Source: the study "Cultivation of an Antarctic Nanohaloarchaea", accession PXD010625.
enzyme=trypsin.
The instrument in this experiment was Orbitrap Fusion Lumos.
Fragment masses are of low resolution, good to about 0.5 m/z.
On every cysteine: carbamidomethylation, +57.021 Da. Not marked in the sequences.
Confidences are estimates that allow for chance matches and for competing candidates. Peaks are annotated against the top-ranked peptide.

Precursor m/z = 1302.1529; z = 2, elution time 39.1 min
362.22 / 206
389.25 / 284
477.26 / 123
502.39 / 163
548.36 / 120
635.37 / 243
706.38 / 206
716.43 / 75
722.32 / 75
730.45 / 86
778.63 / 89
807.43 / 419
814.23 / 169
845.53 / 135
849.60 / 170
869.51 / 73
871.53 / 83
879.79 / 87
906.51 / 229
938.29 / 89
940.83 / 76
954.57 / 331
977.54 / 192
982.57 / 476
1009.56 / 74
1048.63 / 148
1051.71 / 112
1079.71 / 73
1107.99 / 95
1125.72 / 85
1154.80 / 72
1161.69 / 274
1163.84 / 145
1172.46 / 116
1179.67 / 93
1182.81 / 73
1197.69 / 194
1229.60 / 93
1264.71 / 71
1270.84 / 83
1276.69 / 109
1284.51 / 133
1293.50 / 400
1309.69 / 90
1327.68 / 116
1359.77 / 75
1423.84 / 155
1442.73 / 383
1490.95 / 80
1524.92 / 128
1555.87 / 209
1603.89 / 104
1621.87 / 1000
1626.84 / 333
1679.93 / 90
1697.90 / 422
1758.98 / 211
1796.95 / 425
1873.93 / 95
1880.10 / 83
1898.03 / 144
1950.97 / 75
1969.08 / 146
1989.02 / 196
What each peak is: y4 362.22, b3 389.25, y5 477.26, b4 502.39, y6 548.36, y7 635.37, y8 706.38, b6 730.45, b13++ 778.63, y9 807.43, b14++ 814.23, b7 845.53, b15++ 849.60, y10 906.51, a8 954.57, y11 977.54, b8 982.57, y12 1048.63, y21++ or a9 1051.71, b9 1079.71, y13 1161.69, y23++ 1172.46, y14 1276.69, parent-H2O++ 1293.50, b11-H2O 1309.69, b11 1327.68, y15 1423.84, b12 1442.73, y16 1524.92, b13 1555.87, y17-H2O 1603.89, y17 1621.87, b14 1626.84, b15-H2O 1679.93, b15 1697.90, y18 1758.98, b16 1796.95, y19 1873.93, b17-H2O 1880.10, b17 1898.03, b18-H2O 1950.97, b18 1969.08, y20 1989.02
Sequences that fit:
#1 FIQLLDDHPTFDLAAVTASADSAGK, secure
PTMs: none
Formula: C116H179N29O39
Theoretical neutral mass: 2602.2915 Da
Precursor error: -0.1 ppm
Bonds covered: 20 of 24
Neutral mass: 2602.291 Da
Stretches of unproven order: F1-I2, S22-K25